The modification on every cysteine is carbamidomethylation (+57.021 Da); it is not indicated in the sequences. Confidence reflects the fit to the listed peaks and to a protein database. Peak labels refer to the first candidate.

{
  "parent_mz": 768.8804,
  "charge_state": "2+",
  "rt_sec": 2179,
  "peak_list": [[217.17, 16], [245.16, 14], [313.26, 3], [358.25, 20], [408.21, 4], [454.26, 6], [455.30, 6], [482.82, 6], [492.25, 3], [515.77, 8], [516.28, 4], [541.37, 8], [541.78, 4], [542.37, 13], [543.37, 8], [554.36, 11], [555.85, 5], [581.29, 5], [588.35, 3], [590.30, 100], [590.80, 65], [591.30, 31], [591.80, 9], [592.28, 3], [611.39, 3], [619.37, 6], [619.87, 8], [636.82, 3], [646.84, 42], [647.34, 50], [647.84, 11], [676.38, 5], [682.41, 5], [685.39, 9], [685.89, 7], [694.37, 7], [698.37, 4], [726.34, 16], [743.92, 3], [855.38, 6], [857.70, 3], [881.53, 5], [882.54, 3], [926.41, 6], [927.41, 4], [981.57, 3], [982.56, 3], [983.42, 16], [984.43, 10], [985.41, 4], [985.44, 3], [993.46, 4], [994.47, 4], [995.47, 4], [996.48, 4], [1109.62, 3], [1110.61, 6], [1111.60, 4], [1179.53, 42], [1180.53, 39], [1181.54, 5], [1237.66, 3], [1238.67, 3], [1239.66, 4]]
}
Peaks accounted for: y4 (492.25) | y6 (726.34) | y7 (855.38) | y8 (926.41) | y9 (983.42) | y10++ (541.78) | y11 (1179.53) | y11++ (590.30) | y12++ (646.84) | b2 (245.16) | b3 (358.25) | b4 (455.30) | b5 (554.36) | b6 (611.39) | b7 (682.41) | b13-H2O++ (685.39) | a2 (217.17) | y8 iso1 (927.41) | y9 iso1 (984.43) | y11 iso1 (1180.53)
Best hit: MILPVGAESFRDAM [99%]
Precursor error: -0.9 ppm; Matched intensity: 51%; Bonds covered: 8 of 13; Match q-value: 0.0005; Protein: Gamma-enolase (ENO2, P09104); Residues: 169-182; Organism: Homo sapiens

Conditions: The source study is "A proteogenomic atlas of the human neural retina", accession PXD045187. Organism(s): Homo sapiens. Sample details: material: neural retina; clinical group: healthy (no visual impairment). Peptides were produced with chymotrypsin as the protease. Mass spectrometer: timsTOF Pro 2. Fragment masses are of low resolution, good to about 0.5 m/z.